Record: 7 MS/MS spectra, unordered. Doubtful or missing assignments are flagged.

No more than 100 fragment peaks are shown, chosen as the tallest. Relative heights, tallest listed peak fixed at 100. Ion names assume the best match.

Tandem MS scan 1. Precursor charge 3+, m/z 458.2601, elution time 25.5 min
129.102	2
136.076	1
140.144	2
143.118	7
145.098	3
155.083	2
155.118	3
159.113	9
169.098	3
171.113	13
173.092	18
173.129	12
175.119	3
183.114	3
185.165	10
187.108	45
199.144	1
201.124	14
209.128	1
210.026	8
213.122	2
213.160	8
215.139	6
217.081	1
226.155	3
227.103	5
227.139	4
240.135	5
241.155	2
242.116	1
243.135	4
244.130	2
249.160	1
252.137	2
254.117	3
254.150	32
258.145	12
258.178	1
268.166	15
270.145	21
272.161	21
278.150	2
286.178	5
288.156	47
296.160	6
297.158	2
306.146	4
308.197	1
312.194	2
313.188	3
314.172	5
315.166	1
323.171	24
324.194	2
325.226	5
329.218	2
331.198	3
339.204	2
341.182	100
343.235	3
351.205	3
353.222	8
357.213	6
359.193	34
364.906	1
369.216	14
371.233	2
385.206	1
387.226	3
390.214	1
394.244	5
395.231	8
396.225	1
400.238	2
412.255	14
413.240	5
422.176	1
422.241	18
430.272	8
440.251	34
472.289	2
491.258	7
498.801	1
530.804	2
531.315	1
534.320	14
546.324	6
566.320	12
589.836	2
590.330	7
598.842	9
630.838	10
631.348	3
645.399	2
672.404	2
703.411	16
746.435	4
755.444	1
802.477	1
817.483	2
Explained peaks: nothing assigned
Sequence: unknown

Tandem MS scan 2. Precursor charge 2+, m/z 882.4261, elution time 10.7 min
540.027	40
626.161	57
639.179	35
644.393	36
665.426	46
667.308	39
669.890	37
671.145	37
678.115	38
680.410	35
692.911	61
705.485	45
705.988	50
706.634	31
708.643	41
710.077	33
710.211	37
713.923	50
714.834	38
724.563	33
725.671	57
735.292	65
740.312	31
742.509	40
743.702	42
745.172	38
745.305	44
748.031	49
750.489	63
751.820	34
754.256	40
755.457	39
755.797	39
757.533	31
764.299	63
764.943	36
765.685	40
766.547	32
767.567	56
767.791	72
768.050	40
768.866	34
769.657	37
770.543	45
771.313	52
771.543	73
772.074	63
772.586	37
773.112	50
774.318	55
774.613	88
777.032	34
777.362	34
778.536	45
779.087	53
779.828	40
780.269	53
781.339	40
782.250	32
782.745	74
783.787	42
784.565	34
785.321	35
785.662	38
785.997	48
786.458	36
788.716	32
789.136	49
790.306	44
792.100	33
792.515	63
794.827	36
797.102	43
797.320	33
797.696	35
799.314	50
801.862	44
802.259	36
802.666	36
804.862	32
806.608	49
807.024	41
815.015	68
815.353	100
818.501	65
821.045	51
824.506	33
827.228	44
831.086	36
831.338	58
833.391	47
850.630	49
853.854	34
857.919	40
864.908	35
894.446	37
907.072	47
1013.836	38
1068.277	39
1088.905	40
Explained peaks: nothing assigned
Sequence: none found

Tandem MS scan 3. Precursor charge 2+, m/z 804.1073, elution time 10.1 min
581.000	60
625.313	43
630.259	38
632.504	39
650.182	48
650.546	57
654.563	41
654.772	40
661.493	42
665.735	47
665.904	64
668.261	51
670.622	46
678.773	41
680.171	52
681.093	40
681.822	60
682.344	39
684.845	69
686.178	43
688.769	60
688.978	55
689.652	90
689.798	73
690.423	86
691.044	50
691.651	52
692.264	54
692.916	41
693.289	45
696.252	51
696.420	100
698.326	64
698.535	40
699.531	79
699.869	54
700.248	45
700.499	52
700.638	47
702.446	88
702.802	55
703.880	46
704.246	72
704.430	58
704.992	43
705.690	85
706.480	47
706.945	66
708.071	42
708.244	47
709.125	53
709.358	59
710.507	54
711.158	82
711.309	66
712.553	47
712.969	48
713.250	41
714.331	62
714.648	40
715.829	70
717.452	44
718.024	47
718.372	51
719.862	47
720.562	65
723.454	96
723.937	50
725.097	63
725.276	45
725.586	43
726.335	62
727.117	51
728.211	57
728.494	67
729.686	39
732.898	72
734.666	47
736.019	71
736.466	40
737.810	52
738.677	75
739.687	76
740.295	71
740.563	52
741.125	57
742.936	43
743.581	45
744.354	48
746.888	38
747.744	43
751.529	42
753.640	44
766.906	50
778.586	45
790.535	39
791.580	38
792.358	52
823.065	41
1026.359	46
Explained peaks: nothing assigned
Sequence: unidentified

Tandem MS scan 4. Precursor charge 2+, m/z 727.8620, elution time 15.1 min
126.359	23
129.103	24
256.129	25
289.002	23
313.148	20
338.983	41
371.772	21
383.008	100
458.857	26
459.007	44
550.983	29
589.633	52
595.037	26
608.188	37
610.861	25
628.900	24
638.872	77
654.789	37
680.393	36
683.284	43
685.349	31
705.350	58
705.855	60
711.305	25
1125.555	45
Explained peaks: nothing assigned
Sequence: no confident match

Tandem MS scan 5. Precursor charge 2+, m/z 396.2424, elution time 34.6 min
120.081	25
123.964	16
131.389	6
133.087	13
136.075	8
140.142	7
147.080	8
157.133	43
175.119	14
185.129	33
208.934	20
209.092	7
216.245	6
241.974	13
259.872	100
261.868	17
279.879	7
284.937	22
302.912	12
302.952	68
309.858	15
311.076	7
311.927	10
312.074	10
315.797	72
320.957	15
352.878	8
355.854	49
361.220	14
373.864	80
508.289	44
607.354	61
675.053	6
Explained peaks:
175.12	y1 +R
361.22	y3 +SV
508.29	y4 +F
607.35	y5 +V
185.13	b2 +AL
157.13	a2
120.08	immonium F
Sequence: ALVFSVR
Confidence: favoured, 65%
Could also be: something else (outside chance, 35%)

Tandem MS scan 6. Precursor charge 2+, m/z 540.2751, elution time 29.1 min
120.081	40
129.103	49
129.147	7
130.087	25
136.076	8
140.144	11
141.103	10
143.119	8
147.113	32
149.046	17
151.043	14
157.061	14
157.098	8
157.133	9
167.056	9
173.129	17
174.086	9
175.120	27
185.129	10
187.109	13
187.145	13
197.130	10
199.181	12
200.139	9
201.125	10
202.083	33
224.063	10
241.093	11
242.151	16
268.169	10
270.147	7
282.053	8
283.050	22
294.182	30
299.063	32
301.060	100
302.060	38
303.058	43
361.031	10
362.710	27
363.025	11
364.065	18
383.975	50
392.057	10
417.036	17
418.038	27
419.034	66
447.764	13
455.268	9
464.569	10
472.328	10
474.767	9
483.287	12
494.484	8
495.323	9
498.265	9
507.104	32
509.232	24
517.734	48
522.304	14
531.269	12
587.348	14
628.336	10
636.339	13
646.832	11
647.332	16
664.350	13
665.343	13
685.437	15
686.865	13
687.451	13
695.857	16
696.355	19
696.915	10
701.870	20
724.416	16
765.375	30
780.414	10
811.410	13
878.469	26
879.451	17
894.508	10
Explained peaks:
147.11	y1 +K
294.18	y2 +F
636.34	y5 +NID
765.38	y6 +E
878.47	y7 +L
202.08	b2 +SN
129.10	y1-H2O
130.09	y1-NH3
174.09	a2
531.27	p-H2O++
120.08	immonium F
Sequence: SNLENIDFK
Confidence: favoured, 75%
Could also be: something else (outside chance, 25%)

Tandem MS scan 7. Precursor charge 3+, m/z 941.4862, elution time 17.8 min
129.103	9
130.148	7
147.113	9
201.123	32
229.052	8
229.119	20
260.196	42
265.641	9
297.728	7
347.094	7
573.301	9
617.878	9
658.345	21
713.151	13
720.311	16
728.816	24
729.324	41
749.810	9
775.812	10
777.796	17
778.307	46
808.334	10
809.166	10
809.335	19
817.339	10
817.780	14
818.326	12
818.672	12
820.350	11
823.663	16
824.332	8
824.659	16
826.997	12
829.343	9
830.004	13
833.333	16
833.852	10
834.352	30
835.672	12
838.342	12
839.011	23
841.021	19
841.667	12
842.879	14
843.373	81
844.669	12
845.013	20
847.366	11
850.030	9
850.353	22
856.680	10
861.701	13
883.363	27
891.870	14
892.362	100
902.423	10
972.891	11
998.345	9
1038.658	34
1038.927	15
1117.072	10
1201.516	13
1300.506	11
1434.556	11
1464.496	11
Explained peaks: nothing assigned
Sequence: unknown

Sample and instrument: The analysed material came from Homo sapiens. Sample details: strain: HEK293A; material: cell lysate immunoprecipitate; extract: S-protein agarose pull-down, SDS-PAGE gel slices, trypsin digest. Proteins were cut into peptides with trypsin. How were the spectra acquired? On LTQ Orbitrap Elite, using HCD.